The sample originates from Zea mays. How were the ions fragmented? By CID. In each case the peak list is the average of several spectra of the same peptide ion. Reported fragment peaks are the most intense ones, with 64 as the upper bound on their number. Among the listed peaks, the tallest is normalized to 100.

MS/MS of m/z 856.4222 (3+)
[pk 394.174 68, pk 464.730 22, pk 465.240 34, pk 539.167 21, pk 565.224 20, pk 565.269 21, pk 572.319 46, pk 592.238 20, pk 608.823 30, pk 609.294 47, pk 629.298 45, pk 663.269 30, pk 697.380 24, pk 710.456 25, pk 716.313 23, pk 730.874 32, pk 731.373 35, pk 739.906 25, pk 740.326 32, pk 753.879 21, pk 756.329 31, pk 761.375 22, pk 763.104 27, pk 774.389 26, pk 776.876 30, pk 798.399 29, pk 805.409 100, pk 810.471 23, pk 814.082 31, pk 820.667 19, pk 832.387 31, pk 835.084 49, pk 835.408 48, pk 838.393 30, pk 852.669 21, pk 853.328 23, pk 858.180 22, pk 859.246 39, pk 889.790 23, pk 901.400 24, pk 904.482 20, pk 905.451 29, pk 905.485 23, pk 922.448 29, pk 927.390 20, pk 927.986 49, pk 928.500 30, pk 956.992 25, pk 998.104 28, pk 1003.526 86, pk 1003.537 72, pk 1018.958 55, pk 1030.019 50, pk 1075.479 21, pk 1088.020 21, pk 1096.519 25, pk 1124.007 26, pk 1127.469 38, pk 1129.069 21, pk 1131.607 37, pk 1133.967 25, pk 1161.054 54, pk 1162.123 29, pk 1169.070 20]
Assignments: 805.409 y7, 1003.537 y9, 394.174 b3, 1161.054 y21²⁺, 1030.019 y19²⁺, 835.084 prec-CH4SO³⁺, 927.986 y17²⁺, 835.408 prec-CH4SO³⁺ 13C, 1131.607 y10, 731.373 y13²⁺ 13C, 730.874 y13²⁺, 928.500 y17²⁺ 13C, 774.389 y14²⁺, 905.485 y8 13C, 1129.069 y21-CH4SO²⁺, 592.238 b5-CH4SO, 904.482 y8
ID: VM[+15.9949]FDM[+15.9949]GPPISSELQVVSFHTVSK
Estimated probability: 0.90
Modified residues: oxidation on M2 and oxidation on M5
Intensity explained: 35%
Bond coverage: 10 of 22